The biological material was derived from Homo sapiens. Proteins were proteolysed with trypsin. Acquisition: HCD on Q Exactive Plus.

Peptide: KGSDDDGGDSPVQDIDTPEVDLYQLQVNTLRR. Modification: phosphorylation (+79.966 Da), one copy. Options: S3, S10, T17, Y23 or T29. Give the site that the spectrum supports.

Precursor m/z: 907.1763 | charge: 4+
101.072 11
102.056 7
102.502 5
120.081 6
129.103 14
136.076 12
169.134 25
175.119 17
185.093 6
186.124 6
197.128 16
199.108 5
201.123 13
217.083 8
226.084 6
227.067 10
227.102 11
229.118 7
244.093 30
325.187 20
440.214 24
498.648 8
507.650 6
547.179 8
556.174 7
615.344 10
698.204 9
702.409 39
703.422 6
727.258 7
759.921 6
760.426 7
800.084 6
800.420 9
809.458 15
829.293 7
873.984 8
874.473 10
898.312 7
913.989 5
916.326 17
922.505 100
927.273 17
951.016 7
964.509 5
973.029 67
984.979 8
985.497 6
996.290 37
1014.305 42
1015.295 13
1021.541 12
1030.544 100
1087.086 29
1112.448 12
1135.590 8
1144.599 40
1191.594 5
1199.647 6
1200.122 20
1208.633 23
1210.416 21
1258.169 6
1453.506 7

It sits on S3: KGS[Phospho]DDDGGDSPVQDIDTPEVDLYQLQVNTLRR. b6 at 698.204 and b9 at 927.273 will fit S3 but will not fit S10. S3 fits y16++ at 973.029, b10 at 1014.305 and y17++ at 1030.544; the alternative, T17, fails to. Agreement with y15++ at 922.505, y16++ at 973.029 and y17++ at 1030.544 is found for S3 but not for Y23.

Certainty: very high, 99%
Fragment matches: 101.07: imm. Q; 102.06: imm. E; 136.08: imm. Y; 169.13: internal PV-CO; 175.12: y1; 185.09: internal SP; 186.12: b2; 197.13: internal PV; 199.11: internal TP; 201.12: internal DI-CO; 217.08: internal DT; 227.10: internal PE; 229.12: internal DI; 244.09: internal QD; 325.19: internal PVQ; 440.21: internal PVQD; 498.65: b10-H2O++; 547.18: b11-H2O++; 615.34: y15+++; 698.20: b6; 702.41: y11++; 727.26: b14++; 759.92: y12++; 760.43: y12++ 13C; 809.46: y13++; 829.29: b9-H3PO4; 873.98: y14++; 913.99: y15-NH3++; 916.33: b10-H3PO4; 922.51: y15++; 927.27: b9; 964.51: y16-NH3++; 973.03: y16++; 996.29: b10-H2O; 1014.31: b10; 1021.54: y17-H2O++; 1030.54: y17++; 1087.09: y18++; 1112.45: b12-H3PO4; 1135.59: y19-H2O++; 1144.60: y19++; 1200.12: y20-NH3++; 1208.63: y20++; 1210.42: b12; 1258.17: y21++; 1453.51: b14